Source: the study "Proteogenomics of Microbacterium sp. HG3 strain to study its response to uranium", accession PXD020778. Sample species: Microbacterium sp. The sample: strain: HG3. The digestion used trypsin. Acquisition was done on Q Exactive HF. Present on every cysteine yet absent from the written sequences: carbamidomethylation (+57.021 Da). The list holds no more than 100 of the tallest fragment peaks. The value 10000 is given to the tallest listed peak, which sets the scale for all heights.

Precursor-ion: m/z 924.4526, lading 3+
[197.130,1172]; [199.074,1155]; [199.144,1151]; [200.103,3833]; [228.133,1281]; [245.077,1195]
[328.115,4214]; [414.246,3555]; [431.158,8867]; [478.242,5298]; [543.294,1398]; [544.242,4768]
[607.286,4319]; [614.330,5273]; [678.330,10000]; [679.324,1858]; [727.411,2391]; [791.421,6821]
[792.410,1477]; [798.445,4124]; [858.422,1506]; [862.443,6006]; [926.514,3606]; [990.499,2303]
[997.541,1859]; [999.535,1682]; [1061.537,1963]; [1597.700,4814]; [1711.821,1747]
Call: DEWLISSAHDLSEGGLAQALAEGVM[+15.9949]R (probable)
Chemical formula: C118H187N33O42S
Error: +4.6 ppm
Bond coverage: 11 of 25
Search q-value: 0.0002
Marked peaks: y4+ 478.242; y5+ 607.286; y6+ 678.330; y7+ 791.421; y8+ 862.443; y9+ 990.499; y10+ 1061.537; b2+ 245.077; b3+ 431.158; b4+ 544.242; b15+ 1597.700; y4-CH4SO+ 414.246; y7-CH4SO+ 727.411; y8-CH4SO+ 798.445; y10-CH4SO+ 997.541; y17-NH3++ 858.422; int. AQ 200.103; int. GGL 228.133